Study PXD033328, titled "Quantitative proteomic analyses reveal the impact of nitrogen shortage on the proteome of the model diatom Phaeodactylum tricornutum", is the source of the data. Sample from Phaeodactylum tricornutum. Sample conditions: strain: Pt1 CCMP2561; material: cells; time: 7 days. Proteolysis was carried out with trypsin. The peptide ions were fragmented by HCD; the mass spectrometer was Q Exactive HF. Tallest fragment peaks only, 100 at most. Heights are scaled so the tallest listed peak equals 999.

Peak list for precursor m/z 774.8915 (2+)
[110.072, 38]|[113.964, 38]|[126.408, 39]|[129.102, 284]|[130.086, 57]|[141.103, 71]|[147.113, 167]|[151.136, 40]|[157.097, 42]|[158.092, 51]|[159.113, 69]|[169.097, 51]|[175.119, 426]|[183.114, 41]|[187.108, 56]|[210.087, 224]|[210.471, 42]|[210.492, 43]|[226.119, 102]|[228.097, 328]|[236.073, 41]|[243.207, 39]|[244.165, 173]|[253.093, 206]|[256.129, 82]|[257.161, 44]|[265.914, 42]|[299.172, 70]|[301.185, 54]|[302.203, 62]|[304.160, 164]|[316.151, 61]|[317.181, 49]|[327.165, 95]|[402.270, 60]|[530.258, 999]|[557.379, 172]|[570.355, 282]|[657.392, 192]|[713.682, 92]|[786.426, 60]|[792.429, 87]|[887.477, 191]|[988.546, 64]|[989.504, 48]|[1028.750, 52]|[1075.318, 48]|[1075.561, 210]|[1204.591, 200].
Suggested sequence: ASSVESTTESPAGVVK, confident, 99%
Chemical formula: C64H109N17O27; Precursor mass error: +0.4 ppm; Share of listed intensity explained: 40%; Backbone bonds with an ion: 9 of 15; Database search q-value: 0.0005; Protein's organism: Phaeodactylum tricornutum; Stretches of unproven order: A1-V4, P11-A12, G13-V15
Fragment annotation:
m/z 129.10: y1-H2O
m/z 130.09: y1-NH3
m/z 147.11: y1
m/z 226.12: internal PAG
m/z 228.10: b3-H2O
m/z 256.13: internal SPA
m/z 316.15: internal SVE
m/z 327.17: b4-H2O
m/z 402.27: y4
m/z 570.36: y6
m/z 657.39: y7
m/z 786.43: y8
m/z 887.48: y9
m/z 988.55: y10
m/z 1075.56: y11
m/z 1204.59: y12